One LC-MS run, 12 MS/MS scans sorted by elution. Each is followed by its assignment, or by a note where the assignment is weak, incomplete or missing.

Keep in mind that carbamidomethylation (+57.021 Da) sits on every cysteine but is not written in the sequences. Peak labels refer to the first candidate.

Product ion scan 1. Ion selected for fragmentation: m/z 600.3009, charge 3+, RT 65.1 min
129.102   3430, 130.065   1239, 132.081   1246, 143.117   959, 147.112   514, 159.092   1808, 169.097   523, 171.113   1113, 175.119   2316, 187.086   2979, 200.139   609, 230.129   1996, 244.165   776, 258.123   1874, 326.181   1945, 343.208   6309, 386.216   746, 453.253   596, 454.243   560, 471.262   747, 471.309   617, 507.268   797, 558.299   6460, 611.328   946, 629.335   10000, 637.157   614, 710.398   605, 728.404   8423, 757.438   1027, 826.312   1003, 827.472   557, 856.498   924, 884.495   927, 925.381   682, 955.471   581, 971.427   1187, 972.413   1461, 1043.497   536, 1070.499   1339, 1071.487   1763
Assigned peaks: 175.119: y1 +R; 343.208: y3 +PA; 471.262: y4 +Q; 558.299: y5 +S; 629.335: y6 +A; 728.404: y7 +V; 827.472: y8 +V; 884.495: y9 +G; 200.139: b2 +KA; 386.216: b3 +W; 972.413: b9; 1071.487: b10 +V; 326.181: y3-17; 453.253: y4-18; 454.243: y4-17; 611.328: y6-18; 710.398: y7-18; 143.117: int(VA-28); 169.097: int(PA); 171.113: int(VA); 230.129: int(AW-28); 258.123: int(AW); 159.092: Imm-W
Peptide: KAWGN(+0.98)NQDGVVASQPAR (35%); KAWGNN(+0.98)QDGVVASQPAR (35%); KAWGNNQ(+0.98)DGVVASQPAR (15%); KAWGNNQDGVVASQPAR via the M+1 peak (5%)

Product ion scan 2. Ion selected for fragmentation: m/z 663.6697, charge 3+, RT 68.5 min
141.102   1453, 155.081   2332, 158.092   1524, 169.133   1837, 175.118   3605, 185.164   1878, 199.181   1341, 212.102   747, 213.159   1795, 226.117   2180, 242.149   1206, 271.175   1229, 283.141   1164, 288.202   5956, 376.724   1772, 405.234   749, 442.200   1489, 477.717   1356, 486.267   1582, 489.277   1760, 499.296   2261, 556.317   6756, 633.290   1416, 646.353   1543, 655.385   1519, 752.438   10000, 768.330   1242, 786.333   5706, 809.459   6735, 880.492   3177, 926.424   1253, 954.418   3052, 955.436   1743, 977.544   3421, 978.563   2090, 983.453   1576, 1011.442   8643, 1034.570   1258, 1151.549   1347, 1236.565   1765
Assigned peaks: nothing assigned
Peptide: no reliable match

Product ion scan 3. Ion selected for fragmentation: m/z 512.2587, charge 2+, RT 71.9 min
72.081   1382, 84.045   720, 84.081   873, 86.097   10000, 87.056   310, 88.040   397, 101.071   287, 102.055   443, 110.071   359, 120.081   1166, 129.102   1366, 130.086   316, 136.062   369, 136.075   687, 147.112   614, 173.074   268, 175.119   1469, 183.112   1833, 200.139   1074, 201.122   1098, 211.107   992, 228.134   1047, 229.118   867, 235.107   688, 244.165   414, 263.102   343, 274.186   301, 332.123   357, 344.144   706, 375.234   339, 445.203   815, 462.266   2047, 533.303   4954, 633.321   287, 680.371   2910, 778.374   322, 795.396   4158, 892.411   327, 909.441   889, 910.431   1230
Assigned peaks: 175.119: y1 +R; 274.186: y2 +V; 375.234: y3 +T; 462.266: y4 +S; 533.303: y5 +A; 680.371: y6 +F; 795.396: y7 +D; 910.431: y8 +N(+0.98); 229.118: b2 +LN(+0.98); 344.144: b3 +D; 778.374: y7-17; 892.411: y8-18; 211.107: b2-18; 201.122: a2; 235.107: int(DF-28); 263.102: int(DF); 72.081: Imm-V; 86.097: Imm-L/I; 88.040: Imm-D; 120.081: Imm-F
Peptide: LN(+0.98)DFASTVR (95%)
Mods: deamidation on N2; Share of listed intensity explained: 73%; Bonds covered: 8 of 8

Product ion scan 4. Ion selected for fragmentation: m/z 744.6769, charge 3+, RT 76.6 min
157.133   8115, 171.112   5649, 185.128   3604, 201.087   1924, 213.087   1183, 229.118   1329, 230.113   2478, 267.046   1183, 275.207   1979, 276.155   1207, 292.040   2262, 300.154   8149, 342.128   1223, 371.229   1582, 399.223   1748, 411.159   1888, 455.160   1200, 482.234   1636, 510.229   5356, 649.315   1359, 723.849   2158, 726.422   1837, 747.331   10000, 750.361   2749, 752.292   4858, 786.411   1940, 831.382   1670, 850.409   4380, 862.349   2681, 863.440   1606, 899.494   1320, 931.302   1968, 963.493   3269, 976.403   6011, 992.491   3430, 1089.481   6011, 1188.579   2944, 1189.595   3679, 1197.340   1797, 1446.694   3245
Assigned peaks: 275.207: y2 +KK; 649.315: y6; 750.361: y7 +T; 863.440: y8 +I; 992.491: y9 +E; 1446.694: y13; 723.849: y13^2+; 185.128: b2 +AI; 157.133: a2; 342.128: int(PDE)
Peptide: AIEDEGGNPDEIEITSDGN(+0.98)KK (85%)
Mods: deamidation on N19; Share of listed intensity explained: 24%; Bonds covered: 7 of 20

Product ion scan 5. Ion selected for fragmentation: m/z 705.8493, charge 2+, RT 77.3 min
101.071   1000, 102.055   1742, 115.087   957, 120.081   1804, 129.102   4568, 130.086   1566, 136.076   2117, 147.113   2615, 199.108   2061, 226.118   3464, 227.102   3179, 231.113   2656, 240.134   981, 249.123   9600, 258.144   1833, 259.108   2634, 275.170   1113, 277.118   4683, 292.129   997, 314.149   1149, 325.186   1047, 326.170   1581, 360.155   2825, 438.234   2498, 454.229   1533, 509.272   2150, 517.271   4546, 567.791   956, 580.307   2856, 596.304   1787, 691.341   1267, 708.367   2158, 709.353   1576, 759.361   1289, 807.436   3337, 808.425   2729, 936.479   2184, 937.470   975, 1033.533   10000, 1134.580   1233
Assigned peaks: 147.113: y1 +K; 275.170: y2 +Q; 438.234: y3 +Y; 509.272: y4 +A; 580.307: y5 +A; 708.367: y6 +Q; 807.436: y7 +V; 936.479: y8 +Q(+0.98); 1033.533: y9 +P; 517.271: y9^2+; 1134.580: y10 +T; 567.791: y10^2+; 277.118: b2 +EF; 129.102: y1-18; 130.086: y1-17; 258.144: y2-17; 691.341: y6-17; 259.108: b2-18; 360.155: b3-18; 102.055: a1; 249.123: a2; 199.108: int(TP); 227.102: int(PQ(+0.98)); 292.129: int(YQ); 326.170: int(PQ(+0.98)V); 454.229: int(PQ(+0.98)VQ); 596.304: int(PQ(+0.98)VQAA); 101.071: Imm-Q; 120.081: Imm-F; 136.076: Imm-Y
Peptide: EFTPQ(+0.98)VQAAYQK (85%); EFTPQVQ(+0.98)AAYQK (15%)
Same sequence; the site is what is uncertain.
Mods: deamidation on Q5; Share of listed intensity explained: 83%; Bonds covered: 10 of 11

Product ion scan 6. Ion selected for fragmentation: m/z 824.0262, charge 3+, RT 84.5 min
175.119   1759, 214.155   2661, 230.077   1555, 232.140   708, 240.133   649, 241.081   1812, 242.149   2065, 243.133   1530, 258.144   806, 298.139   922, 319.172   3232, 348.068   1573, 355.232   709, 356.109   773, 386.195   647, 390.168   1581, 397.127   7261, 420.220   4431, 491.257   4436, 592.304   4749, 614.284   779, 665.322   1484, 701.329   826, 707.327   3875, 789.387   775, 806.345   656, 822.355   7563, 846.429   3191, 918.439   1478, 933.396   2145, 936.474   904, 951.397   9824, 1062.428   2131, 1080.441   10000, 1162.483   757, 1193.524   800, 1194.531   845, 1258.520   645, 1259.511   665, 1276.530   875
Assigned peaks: 175.119: y1 +R; 232.140: y2 +G; 319.172: y3 +S; 420.220: y4 +T; 491.257: y5 +A; 592.304: y6 +T; 707.327: y7 +D; 822.355: y8 +D; 951.397: y9 +E; 1080.441: y10 +E; 1193.524: y11 +L; 242.149: b2 +QI; 355.232: b3 +L; 789.387: b7; 1162.483: b10 +EED; 1276.530: b11 +N; 933.396: y9-18; 1062.428: y10-18; 614.284: b5-17; 1258.520: b11-18; 1259.511: b11-17; 214.155: a2; 230.077: int(DN); 243.133: int(LE); 390.168: int(LEM(+15.99)); 1194.531: y11 13C
Peptide: QILEM(+15.99)SAEEDNLEEDDTATSGR via the M+1 peak (99%)
Mods: oxidation on M5; Share of listed intensity explained: 76%; Bonds covered: 15 of 21

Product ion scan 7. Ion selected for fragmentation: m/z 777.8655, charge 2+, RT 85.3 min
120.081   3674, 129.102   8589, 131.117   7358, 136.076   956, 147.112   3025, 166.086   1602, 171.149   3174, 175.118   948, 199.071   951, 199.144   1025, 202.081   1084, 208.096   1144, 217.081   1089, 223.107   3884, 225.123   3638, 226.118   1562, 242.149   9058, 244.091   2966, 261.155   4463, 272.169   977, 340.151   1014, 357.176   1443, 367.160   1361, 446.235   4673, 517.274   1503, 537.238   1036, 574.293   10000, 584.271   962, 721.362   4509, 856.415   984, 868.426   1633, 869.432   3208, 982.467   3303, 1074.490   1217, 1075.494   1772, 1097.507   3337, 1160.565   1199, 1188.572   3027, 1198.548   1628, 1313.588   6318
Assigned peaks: 147.112: y1 +K; 261.155: y2 +N; 446.235: y4 +GQ; 517.274: y5 +A; 574.293: y6 +G; 721.362: y7 +F; 868.426: y8 +F; 982.467: y9 +N; 1097.507: y10 +N(+0.98); 1198.548: y11 +T; 1313.588: y12 +D; 242.149: b2 +LQ; 357.176: b3 +D; 129.102: y1-18; 225.123: b2-17; 340.151: b3-17; 199.071: int(DT-18); 217.081: int(DT); 244.091: int(QD); 120.081: Imm-F
Peptide: LQDTN(+0.98)NFFGAGQNK (98%)
Mods: deamidation on N5; Share of listed intensity explained: 67%; Bonds covered: 11 of 13

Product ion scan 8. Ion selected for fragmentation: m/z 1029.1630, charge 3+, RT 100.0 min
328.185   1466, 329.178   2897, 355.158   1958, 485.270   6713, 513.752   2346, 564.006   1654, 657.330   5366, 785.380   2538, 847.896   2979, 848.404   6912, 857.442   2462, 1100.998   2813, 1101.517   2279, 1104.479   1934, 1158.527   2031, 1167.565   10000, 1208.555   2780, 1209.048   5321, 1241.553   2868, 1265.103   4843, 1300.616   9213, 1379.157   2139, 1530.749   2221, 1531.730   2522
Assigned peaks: 513.752: y9^2+; 1100.998: y22^2+; 1208.555: y24^2+ +TN; 1265.103: y25^2+ +L; 1300.616: y26^2+ +A; 329.178: b3 +KAE; 485.270: b5 +GV; 355.158: y6-17^2+; 1209.048: y24^2+ 13C
Peptide: KAEGVALTNATGAVESTSQAGDRGSVSSYDR via the M+1 peak (30%); KAEGVALTN(+0.98)ATGAVESTSQAGDRGSVSSYDR (20%)
The extra dalton could be deamidation or an isotope peak.

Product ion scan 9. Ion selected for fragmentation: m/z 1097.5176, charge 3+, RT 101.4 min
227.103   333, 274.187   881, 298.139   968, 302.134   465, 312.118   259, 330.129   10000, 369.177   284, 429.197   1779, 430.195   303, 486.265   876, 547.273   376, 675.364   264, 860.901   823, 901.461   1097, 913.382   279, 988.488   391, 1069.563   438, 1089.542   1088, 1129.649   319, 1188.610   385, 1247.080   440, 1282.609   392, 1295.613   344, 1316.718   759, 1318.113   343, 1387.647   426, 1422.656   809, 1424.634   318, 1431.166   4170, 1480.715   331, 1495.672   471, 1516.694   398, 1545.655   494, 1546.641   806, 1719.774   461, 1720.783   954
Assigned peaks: 1295.613: y23^2+; 1431.166: y26^2+ +AAE; 1480.715: y27^2+ +V; 330.129: b3 +EEA; 429.197: b4 +V; 312.118: b3-18; 302.134: a3
Peptide: EEAVAAEVGWMTSVKDWAGVM(+15.99)IS(+79.97)AQTLTGR via the M+1 peak (30%); EEAVAAEVGWM(+15.99)TSVKDWAGVMIS(+79.97)AQTLTGR via the M+1 peak (10%); EEAVAAEVGWM(+15.99)TSVKDWAGVMISAQT(+79.97)LTGR via the M+1 peak (10%); EEAVAAEVGWM(+15.99)TSVKDWAGVMISAQTLT(+79.97)GR via the M+1 peak (5%)
Same sequence; the site is what is uncertain.

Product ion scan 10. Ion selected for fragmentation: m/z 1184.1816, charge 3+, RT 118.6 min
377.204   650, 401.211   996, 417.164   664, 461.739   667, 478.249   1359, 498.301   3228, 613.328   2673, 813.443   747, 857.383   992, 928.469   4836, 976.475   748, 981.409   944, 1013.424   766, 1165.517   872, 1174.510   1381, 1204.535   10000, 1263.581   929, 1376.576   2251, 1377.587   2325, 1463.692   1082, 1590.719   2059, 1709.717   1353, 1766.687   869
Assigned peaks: 377.204: y3 +TEK; 478.249: y4 +T; 857.383: y7 +SYE; 1204.535: y10 +PSY; 1376.576: y12 +GD; 1590.719: y14 +TL; 498.301: b4; 613.328: b5 +D; 813.443: b7 +IS; 928.469: b8 +N(+0.98); 1263.581: b11 +GYD; 1709.717: b15; 1377.587: y12 13C
Peptide: RLLDDISN(+0.98)GYDDSEDGGHTLGDPSYSYETTEK (90%)
Mods: deamidation on N8; Share of listed intensity explained: 79%; Bonds covered: 12 of 31

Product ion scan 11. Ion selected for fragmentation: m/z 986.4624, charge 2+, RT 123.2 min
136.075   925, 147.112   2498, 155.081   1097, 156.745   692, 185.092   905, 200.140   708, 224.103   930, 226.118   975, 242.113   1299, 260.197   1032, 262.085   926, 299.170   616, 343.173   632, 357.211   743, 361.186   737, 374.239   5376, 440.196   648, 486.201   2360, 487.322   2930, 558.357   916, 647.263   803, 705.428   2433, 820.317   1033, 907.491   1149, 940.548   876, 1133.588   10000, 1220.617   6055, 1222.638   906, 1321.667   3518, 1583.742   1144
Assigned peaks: 147.112: y1 +K; 260.197: y2 +L; 374.239: y3 +N; 487.322: y4 +I; 558.357: y5 +A; 705.428: y6 +F; 907.491: y8 +SD; 1133.588: y10 +PE; 1220.617: y11 +S; 1321.667: y12 +T; 155.081: b2 +GP; 242.113: b3 +S; 357.211: y3-17; 224.103: b3-18; 486.201: b5-17; 820.317: b8-18; 185.092: int(PS); 262.085: int(NM(+15.99)); 299.170: int(AIN); 647.263: int(PESDFA)
Peptide: GPSFNM(+15.99)TSPESDFAINLK via the M+1 peak (99%)
Mods: oxidation on M6; Share of listed intensity explained: 85%; Bonds covered: 12 of 17

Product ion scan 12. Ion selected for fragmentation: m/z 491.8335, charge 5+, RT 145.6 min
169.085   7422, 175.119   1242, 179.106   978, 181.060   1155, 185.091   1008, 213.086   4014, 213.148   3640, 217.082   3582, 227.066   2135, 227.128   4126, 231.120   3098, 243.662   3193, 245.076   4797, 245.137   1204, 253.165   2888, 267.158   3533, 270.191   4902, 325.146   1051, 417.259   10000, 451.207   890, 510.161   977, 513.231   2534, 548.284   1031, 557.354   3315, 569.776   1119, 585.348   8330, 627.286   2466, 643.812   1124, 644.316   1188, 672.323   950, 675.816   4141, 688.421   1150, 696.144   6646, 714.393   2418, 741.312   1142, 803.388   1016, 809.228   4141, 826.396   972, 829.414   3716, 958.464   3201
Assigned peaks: 513.231: y9^2+; 569.776: y10^2+ +L; 627.286: y11^2+ +D; 675.816: y12^2+ +P; 270.191: b2 +LR; 417.259: b3 +F; 585.348: b5 +PA; 714.393: b6 +E; 829.414: b7 +D; 958.464: b8 +E; 803.388: y7-64; 643.812: y12-64^2+; 253.165: b2-17; 557.354: a5; 644.316: y12-64^2+ 13C
Peptide: LRFPAEDEFPDLSAHNNHM(+15.99)AK (40%); LRFPAEDEFPDLSSHNNHMAK (30%)

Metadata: Species in the dataset: Macaca mulatta and Rattus norvegicus. The study develops an antibody-free, single-shot LC-MS/MS method to profile phosphorylation across the whole heat-stable tau protein, first in young versus aged rat frontal cortex and then in rhesus macaque prefrontal cortex. Macaques of different ages, young (<18 years) and aged (>18 years), including an aged animal with known low tau phosphorylation, were analysed. Each sample was run as total lysate and after TiO2 phosphopeptide enrichment, using either DTT or TCEP reduction. Sample details: material: dorsolateral prefrontal cortex; time: 15.5 years of age; age group: young; extract: heat-stable fraction, total lysate (unenriched). The proteins had been digested by trypsin. What were the spectra measured on? Q Exactive.